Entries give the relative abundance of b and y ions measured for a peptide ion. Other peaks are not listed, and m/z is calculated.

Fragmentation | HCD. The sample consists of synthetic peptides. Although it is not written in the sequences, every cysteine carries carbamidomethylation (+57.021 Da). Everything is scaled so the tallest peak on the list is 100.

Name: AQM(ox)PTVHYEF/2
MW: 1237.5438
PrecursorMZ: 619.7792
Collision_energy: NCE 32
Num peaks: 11
166.086 27 y1
200.103 100 b2
295.129 4 y2
347.138 32 b3
446.714 7 y7 2+
520.231 6 y8 2+
595.251 53 y4
694.320 13 y5
795.367 8 y6
892.420 92 y7
1039.455 29 y8

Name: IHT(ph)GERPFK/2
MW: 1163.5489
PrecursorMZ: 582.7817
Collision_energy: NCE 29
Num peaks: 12
147.113 5 y1
251.150 100 b2
391.234 12 y3
432.164 10 b3
509.729 4 b8 2+
526.240 69 y8 2+
547.335 9 y4
618.228 5 b5
733.399 48 y6
774.329 8 b6
914.413 26 y7
1051.472 3 y8

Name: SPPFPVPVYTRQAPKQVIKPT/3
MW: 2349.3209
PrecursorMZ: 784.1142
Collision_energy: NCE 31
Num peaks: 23
120.066 4 y1
185.092 100 b2
217.118 69 y2
282.145 54 b3
345.213 34 y3
429.213 40 b4
458.297 6 y4
526.266 3 b5
557.366 3 y5
625.334 7 b6
685.424 3 y6
765.444 2 y13 2+
863.504 43 y15 2+
897.489 3 b16 2+
910.572 5 y8
913.038 5 y16 2+
947.023 3 b17 2+
961.565 82 y17 2+
1003.565 2 b18 2+
1035.099 18 y18 2+
1067.612 3 b19 2+
1083.625 88 y19 2+
1726.001 5 y15

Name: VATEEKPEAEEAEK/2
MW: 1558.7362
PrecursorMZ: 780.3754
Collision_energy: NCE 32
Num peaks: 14
147.113 13 y1
171.113 14 b2
276.155 6 y2
347.193 11 y3
476.235 12 y4
530.246 8 b5
676.315 8 y6
695.323 19 y12 2+
730.841 16 y13 2+
902.410 100 y8
1030.505 19 y9
1159.548 13 y10
1288.590 7 y11
1389.638 11 y12

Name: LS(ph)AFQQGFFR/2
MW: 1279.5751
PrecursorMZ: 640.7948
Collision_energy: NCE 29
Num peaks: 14
175.119 15 y1
281.090 9 b2
322.187 23 y2
352.127 3 b3
391.701 10 y6 2+
465.235 14 y7 2+
469.256 11 y3
499.195 2 b4
526.277 85 y4
654.336 100 y5
782.394 87 y6
929.463 50 y7
1000.500 23 y8
1167.498 6 y9

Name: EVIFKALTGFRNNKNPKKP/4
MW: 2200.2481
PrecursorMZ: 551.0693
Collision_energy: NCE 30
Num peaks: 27
116.071 93 y1
229.118 40 b2
235.160 9 y4 2+
244.166 25 y2
292.182 12 y5 2+
342.202 9 b3
469.313 41 y4
489.271 28 b4
505.291 10 y13 3+
528.970 10 y14 3+
540.307 7 b14 3+
571.669 44 y15 3+
578.321 6 b15 3+
583.356 16 y5
620.692 100 y16 3+
650.368 24 y11 2+
653.371 29 b17 3+
658.386 74 y17 3+
688.403 6 b6
691.409 18 y18 3+
696.069 94 b18 3+
700.891 34 y12 2+
745.909 7 b13 2+
757.434 13 y13 2+
792.952 46 y14 2+
809.957 16 b14 2+
857.000 16 y15 2+

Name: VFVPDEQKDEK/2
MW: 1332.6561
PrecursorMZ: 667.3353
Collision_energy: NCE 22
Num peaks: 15
147.113 2 y1
247.144 80 b2
276.155 15 y2
346.213 34 b3
391.182 2 y3
494.733 51 y8 2+
544.267 47 y9 2+
617.801 8 y10 2+
647.336 1 y5
776.378 3 y6
891.405 2 y7
988.458 100 y8
1058.515 12 b9
1087.527 10 y9
1187.558 2 b10

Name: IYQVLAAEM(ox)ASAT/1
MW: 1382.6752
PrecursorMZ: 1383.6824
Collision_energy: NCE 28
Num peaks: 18
277.155 5 b2
405.213 43 b3
496.207 8 y5
504.282 66 b4
617.366 46 b5
625.250 11 y6
688.403 100 b6
696.287 12 y7
759.440 87 b7
767.324 18 y8
880.408 19 y9
888.483 78 b8
979.477 4 y10
1035.518 63 b9
1106.555 62 b10
1107.535 4 y11
1193.587 21 b11
1264.624 11 b12

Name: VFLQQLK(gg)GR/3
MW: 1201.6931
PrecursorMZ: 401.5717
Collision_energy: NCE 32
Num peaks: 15
175.119 14 y1
232.140 65 y2
247.144 41 b2
294.185 5 y4 2+
360.228 13 b3
474.278 96 y3
478.785 3 y7 2+
488.287 5 b4
552.320 2 y8 2+
587.362 69 y4
616.345 2 b5
715.421 100 y5
729.429 5 b6
843.480 48 y6
956.564 4 y7